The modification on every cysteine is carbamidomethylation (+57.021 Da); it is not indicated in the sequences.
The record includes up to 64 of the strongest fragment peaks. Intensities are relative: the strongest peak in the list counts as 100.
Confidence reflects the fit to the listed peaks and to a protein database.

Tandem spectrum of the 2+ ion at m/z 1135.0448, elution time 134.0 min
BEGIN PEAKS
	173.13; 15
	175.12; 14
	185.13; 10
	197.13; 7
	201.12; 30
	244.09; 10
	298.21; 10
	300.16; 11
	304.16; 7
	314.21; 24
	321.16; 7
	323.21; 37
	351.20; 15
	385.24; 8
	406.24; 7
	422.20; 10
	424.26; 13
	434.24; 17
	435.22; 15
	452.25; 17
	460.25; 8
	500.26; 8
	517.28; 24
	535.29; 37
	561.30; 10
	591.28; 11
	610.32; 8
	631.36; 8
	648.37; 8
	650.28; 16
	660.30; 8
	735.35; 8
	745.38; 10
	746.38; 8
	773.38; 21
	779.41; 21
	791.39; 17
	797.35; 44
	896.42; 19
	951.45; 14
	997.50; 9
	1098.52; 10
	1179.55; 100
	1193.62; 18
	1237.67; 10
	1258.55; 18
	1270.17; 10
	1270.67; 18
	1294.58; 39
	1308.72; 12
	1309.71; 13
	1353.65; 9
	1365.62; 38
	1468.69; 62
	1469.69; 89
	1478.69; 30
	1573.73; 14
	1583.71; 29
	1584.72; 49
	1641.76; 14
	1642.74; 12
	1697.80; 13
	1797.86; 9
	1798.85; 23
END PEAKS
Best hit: SLLADQYLADPWVFNEMEK
Match confidence: near certain, 99%
Chemical formula: C104H153N23O32S
Calculated mass: 2268.0773 Da
Precursor error: -1.0 ppm
Explained intensity: 36%
Backbone bonds with an ion: 11 of 18
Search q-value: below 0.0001
Peak annotations:
* 650.28 = y5
* 797.35 = y6
* 896.42 = y7
* 1179.55 = y9
* 1294.58 = y10
* 1365.62 = y11
* 1478.69 = y12
* 1641.76 = y13
* 201.12 = b2
* 314.21 = b3
* 385.24 = b4
* 791.39 = b7
* 610.32 = b6-18
* 773.38 = b7-18
* 173.13 = a2
* 298.21 = internal LLA
* 300.16 = internal LAD

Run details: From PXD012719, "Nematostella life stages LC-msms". Species: Nematostella vectensis. Enzyme: trypsin. Instrument used: Q Exactive. Fragmentation used: HCD.